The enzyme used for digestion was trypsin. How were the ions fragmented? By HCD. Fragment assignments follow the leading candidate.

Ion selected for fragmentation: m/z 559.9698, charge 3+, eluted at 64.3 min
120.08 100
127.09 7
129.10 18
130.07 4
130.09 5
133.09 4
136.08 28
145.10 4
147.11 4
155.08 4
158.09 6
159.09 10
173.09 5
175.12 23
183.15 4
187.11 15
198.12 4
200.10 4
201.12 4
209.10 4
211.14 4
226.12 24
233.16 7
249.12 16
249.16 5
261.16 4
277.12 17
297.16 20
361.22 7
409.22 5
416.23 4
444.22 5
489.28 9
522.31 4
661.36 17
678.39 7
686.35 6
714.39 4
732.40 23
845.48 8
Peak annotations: y1 +R at 175.12, y3 +SV at 361.22, y4 +Q at 489.28, y6 +TA at 661.36, y7 +A at 732.40, y8 +I at 845.48, b2 +FE at 277.12, b6 at 686.35, y1-NH3 at 158.09, y7-H2O at 714.39, a2 at 249.12, int AT-CO at 145.10, int AT-H2O at 155.08, int AT at 173.09, int LP-CO at 183.15, int SV at 187.11, int PQ-CO at 198.12, int QA at 200.10, int LP at 211.14, int PQ at 226.12, int FI-CO at 233.16, int FI at 261.16, int PQA at 297.16, int PQAF at 444.22, imm F at 120.08
Possible identities:
- FELPQAFIATAQSVR (0.99)
Modified residues: none; Monoisotopic mass: 1676.8886 Da; Precursor mass error: -0.6 ppm; Matched intensity: 75%